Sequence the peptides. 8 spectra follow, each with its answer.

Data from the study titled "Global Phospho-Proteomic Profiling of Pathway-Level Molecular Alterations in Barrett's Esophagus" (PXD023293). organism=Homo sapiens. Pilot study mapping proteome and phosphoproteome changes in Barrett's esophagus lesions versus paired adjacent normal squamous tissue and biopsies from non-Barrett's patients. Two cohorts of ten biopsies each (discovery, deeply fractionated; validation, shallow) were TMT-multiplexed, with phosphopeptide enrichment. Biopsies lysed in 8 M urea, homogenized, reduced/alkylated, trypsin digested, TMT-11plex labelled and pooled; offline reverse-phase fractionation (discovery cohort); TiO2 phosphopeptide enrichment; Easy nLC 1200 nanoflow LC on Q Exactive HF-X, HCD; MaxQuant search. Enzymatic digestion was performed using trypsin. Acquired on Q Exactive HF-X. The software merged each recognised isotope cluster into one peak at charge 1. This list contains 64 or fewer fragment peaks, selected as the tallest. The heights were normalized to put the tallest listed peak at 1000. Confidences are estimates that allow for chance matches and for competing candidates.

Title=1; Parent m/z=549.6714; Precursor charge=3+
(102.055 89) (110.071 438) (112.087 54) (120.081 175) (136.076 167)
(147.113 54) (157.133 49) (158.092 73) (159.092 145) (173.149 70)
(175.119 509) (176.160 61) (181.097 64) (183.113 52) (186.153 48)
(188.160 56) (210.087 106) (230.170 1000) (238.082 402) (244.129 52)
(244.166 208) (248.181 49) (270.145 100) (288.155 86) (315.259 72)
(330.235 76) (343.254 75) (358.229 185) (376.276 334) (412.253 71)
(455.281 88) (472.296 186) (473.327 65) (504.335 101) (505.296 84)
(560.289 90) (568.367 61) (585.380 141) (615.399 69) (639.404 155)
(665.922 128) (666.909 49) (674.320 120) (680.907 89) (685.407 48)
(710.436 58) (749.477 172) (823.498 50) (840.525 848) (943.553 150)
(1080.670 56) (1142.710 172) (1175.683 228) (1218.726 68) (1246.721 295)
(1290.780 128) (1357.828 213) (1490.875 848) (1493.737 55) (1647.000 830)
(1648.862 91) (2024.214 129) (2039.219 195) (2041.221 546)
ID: [TMT6plex]-QFPSK[TMT6plex]EALIR 0.98
Chemical formula: C70[13C]8H129N17[15N]2O19
Mass error: +0.2 ppm
From protein: RNA-binding protein 10 (RBM10, P98175)
Observed mass: 1645.992 Da
Fragment matches: 102.055 Imm-E, 112.087 Imm-R-NH3, 120.081 Imm-F, 158.092 y1-NH3, 175.119 y1, 230.170 cleaved tag, 330.235 a1, 358.229 b1, 505.296 b2, 1142.710 y8, 1175.683 b6, 1218.726 a7, 1246.721 b7, 1647.000 precursor

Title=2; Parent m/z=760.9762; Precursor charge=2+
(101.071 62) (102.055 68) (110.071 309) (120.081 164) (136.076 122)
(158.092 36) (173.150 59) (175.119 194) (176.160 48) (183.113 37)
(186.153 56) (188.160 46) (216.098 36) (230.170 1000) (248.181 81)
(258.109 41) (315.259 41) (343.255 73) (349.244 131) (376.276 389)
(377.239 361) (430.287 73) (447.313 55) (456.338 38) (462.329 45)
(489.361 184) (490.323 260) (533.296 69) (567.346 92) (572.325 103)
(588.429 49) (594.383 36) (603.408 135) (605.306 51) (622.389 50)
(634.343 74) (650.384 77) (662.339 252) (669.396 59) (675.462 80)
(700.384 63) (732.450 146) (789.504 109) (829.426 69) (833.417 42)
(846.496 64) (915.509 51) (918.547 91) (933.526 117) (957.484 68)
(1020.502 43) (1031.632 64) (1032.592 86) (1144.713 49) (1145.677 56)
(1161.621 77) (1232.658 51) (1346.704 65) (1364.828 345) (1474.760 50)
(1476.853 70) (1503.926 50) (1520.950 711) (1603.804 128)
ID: [TMT6plex]-FLLENSVLK[TMT6plex] 0.99
Chemical formula: C66[13C]8H123N13[15N]2O18
Mass error: -0.1 ppm
From protein: Geranylgeranyl transferase type-2 subunit alpha (RABGGTA, Q92696)
Observed mass: 1519.938 Da
Fragment matches: 102.055 Imm-E, 120.081 Imm-F, 230.170 cleaved tag, 349.244 a1, 376.276 y1, 377.239 b1, 462.329 a2, 489.361 y2, 490.323 b2, 588.429 y3, 603.408 b3, 675.462 y4, 732.450 b4, 789.504 y5, 846.496 b5, 915.509 b6-H2O, 918.547 y6, 933.526 b6, 1031.632 y7, 1032.592 b7, 1144.713 y8, 1145.677 b8, 1520.950 precursor

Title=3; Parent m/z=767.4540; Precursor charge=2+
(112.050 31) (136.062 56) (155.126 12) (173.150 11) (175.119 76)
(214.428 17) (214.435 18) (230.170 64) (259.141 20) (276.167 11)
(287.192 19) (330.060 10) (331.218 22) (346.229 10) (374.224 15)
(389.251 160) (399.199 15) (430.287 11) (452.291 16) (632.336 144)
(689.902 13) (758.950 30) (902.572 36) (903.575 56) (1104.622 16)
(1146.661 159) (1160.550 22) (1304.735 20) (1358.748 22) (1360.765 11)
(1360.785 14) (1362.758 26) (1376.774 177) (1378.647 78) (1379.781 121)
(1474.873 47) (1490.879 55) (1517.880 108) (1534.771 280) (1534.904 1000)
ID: [TMT6plex]-TVK[TMT6plex]DQDITR 0.99
Chemical formula: C60[13C]8H118N16[15N]2O21
Mass error: +0.4 ppm
From protein: Desmoplakin (DSP, P15924)
Observed mass: 1532.893 Da
Fragment matches: 175.119 y1, 230.170 cleaved tag, 259.141 y2-NH3, 276.167 y2, 331.218 b1, 389.251 y3, 430.287 b2, 632.336 y5, 902.572 b4, 1104.622 y7

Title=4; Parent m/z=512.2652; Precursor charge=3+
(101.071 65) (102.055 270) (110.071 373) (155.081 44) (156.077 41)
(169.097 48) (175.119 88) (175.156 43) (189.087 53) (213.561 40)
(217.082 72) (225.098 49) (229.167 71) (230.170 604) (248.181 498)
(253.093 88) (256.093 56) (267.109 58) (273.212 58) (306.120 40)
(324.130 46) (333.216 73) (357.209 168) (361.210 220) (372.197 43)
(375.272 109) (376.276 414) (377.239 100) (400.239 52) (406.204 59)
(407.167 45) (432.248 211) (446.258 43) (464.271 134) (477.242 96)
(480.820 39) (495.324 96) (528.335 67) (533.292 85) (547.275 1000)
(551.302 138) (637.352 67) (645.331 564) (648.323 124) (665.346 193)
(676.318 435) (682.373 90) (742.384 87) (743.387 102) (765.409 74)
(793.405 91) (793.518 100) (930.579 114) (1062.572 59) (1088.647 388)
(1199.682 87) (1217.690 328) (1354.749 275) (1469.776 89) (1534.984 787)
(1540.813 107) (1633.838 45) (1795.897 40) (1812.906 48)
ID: [TMT6plex]-FSSNQPPAAGSSR 0.99
Chemical formula: C62[13C]4H104N19[15N]O22
Mass error: -0.1 ppm
From protein: Inverted formin-2 (INF2, Q27J81)
Observed mass: 1533.774 Da
Fragment matches: 101.071 Imm-Q, 175.119 y1, 230.170 cleaved tag, 377.239 b1, 406.204 y4, 446.258 b2-H2O, 464.271 b2, 477.242 y5, 533.292 b3-H2O, 551.302 b3, 637.352 a4, 645.331 y7, 648.323 b4-NH3, 665.346 b4, 742.384 y8, 765.409 a5, 793.405 b5

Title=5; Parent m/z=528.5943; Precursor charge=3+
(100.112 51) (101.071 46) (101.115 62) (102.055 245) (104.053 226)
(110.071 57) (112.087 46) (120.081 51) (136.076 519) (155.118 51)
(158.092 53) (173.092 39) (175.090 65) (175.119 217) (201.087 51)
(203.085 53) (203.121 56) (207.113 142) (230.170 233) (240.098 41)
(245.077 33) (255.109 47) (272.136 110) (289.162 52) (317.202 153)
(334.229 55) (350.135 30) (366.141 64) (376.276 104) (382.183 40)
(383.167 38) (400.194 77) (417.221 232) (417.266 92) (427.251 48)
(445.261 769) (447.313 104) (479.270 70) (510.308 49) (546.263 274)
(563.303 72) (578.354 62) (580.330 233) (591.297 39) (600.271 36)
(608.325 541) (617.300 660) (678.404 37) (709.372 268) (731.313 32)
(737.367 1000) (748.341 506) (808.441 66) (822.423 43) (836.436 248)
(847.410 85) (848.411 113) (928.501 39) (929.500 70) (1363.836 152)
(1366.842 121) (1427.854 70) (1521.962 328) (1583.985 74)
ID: [TMT6plex]-SQYEVMAEQNR 0.99
Chemical formula: C63[13C]4H107N18[15N]O23S
Mass error: -0.1 ppm
From protein: Keratin, type I cytoskeletal 19 (KRT19, P08727)
Observed mass: 1582.761 Da
Fragment matches: 101.071 Imm-Q, 102.055 Imm-E, 104.053 Imm-M, 112.087 Imm-R-NH3, 136.076 Imm-Y, 158.092 y1-NH3, 173.092 int. AE-CO, 175.090 int. MA-CO, 175.119 y1, 201.087 int. AE, 203.085 int. MA, 230.170 cleaved tag, 272.136 y2-NH3, 289.162 y2, 317.202 b1, 400.194 y3-NH3, 417.221 y3, 417.266 a2, 427.251 b2-H2O, 445.261 b2, 546.263 y4, 580.330 a3, 591.297 b3-NH3, 600.271 y5-NH3, 608.325 b3, 617.300 y5, 709.372 a4, 731.313 y6-NH3, 737.367 b4, 748.341 y6, 808.441 a5, 836.436 b5, 847.410 y7

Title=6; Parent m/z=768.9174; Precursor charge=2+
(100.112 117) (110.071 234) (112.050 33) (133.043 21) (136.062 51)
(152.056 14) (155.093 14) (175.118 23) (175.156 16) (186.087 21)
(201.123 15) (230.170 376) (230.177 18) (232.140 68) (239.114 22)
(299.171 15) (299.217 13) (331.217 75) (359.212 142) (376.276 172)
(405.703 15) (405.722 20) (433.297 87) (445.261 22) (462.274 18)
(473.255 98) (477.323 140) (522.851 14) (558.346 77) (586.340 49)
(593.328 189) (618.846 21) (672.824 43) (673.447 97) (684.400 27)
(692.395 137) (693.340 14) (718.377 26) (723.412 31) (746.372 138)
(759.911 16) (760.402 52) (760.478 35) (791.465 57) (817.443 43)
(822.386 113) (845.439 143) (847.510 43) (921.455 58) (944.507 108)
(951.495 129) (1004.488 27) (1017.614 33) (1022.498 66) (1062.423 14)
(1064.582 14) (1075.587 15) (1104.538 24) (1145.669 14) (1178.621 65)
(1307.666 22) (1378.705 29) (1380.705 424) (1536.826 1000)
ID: [TMT6plex]-ENLC[Carbamidomethyl]VVC[Carbamidomethyl]GK[TMT6plex] 0.99
Chemical formula: C59[13C]8H115N15[15N]2O19S2
Mass error: -0.2 ppm
From protein: Exonuclease 3'-5' domain-containing protein 2 (EXD2, Q9NVH0)
Observed mass: 1535.820 Da
Fragment matches: 133.043 Imm-C(cam), 230.170 cleaved tag, 331.217 a1, 359.212 b1, 376.276 y1, 433.297 y2, 445.261 a2, 473.255 b2, 558.346 a3, 586.340 b3, 593.328 y3, 692.395 y4, 718.377 a4, 746.372 b4, 759.911 precursor-H2O 2+, 760.402 precursor-NH3 2+, 791.465 y5, 817.443 a5, 845.439 b5, 944.507 b6, 951.495 y6, 1064.582 y7, 1104.538 b7, 1178.621 y8, 1536.826 precursor

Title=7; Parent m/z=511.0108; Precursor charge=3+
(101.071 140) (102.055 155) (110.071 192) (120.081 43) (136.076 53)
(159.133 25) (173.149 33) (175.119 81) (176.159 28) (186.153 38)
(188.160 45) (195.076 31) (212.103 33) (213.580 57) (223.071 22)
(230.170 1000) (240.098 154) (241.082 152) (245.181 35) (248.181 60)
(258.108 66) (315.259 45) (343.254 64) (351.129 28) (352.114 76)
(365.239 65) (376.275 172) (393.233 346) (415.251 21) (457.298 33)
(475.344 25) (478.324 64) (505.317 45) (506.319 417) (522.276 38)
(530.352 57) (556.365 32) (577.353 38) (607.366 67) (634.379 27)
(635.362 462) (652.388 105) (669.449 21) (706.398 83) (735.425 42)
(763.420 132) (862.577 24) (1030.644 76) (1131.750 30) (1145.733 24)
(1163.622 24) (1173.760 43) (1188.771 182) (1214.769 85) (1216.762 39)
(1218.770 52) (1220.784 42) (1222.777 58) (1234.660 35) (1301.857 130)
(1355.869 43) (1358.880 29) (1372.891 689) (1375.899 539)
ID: [TMT6plex]-LGGVIK[TMT6plex]EK[TMT6plex] 0.90
Chemical formula: C62[13C]12H130N13[15N]3O17
Mass error: -0.5 ppm
From protein: Nucleolar protein 58 (NOP58, Q9Y2X3)
Observed mass: 1530.011 Da
Fragment matches: 102.055 Imm-E, 230.170 cleaved tag, 315.259 a1, 343.254 b1, 376.275 y1, 457.298 b3, 505.317 y2, 556.365 b4, 669.449 b5, 862.577 y3, 1131.750 y6, 1188.771 y7

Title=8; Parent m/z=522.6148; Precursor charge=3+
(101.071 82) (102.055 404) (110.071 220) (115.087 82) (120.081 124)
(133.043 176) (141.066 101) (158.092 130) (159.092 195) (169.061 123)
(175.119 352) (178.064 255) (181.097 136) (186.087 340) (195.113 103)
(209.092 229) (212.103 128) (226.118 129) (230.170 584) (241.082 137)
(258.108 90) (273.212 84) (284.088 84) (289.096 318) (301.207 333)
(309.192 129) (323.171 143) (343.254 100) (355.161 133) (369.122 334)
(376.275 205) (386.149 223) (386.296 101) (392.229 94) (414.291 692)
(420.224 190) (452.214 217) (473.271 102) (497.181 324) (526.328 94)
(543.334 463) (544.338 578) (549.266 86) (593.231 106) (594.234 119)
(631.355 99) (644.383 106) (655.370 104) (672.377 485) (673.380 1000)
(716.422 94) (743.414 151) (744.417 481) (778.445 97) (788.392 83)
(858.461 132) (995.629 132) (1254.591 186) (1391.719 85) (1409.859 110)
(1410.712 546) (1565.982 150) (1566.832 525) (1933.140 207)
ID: [TMT6plex]-GWWEMK[TMT6plex]DR 0.85
Chemical formula: C66[13C]8H110N16[15N]2O17S
Mass error: -0.0 ppm
From protein: Sulfotransferase 1C2 (SULT1C2, O00338)
Observed mass: 1564.823 Da
Fragment matches: 102.055 Imm-E, 158.092 y1-NH3, 159.092 Imm-W, 175.119 y1, 230.170 cleaved tag, 473.271 b2, 631.355 a3, 778.445 y4, 788.392 b4, 1391.719 b7